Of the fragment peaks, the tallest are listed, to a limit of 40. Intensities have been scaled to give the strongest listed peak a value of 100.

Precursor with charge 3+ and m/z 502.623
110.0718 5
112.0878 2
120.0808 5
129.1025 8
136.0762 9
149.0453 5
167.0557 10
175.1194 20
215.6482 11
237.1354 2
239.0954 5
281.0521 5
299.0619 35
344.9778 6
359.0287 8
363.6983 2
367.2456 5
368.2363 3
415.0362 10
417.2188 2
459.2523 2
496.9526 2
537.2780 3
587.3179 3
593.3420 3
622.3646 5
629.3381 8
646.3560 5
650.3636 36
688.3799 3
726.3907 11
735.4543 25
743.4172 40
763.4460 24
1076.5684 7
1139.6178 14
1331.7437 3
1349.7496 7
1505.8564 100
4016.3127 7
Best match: LPRPEGIPSEVRR (99%)
Calculated monoisotopic mass: 1504.8474 Da | Explained intensity: 70% | Stretches of unproven order: L1-R3, P4-E5, P8-E10, V11-R12
Annotation: 175.1194 = y1 | 215.6482 = y3^2 | 743.4172 = y6 | 1139.6178 = y10 | 367.2456 = b3 | 593.3420 = b5 | 650.3636 = b6 | 763.4460 = b7 | 1076.5684 = b10 | 1331.7437 = b12 | 629.3381 = y5-NH3 | 726.3907 = y6-NH3 | 363.6983 = y6-NH3^2 | 688.3799 = y12-NH3^2 | 622.3646 = a6 | 735.4543 = a7 | 496.9526 = prec-NH3^3 | 1505.8564 = prec | 537.2780 = int(PRPEG) | 112.0878 = Imm-R-NH3

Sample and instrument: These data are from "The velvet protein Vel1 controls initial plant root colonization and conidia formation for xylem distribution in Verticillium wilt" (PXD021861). Organism(s): Verticillium dahliae JR2. Sample conditions: strain: JR2; material: mycelium; medium: potato dextrose medium; time: 72 h growth; extract: GFP-Trap affinity pull-down. For digestion, trypsin was used. Data acquired on Q Exactive HF. Processing: isotope clusters collapsed and converted to charge 1; other peaks left as measured.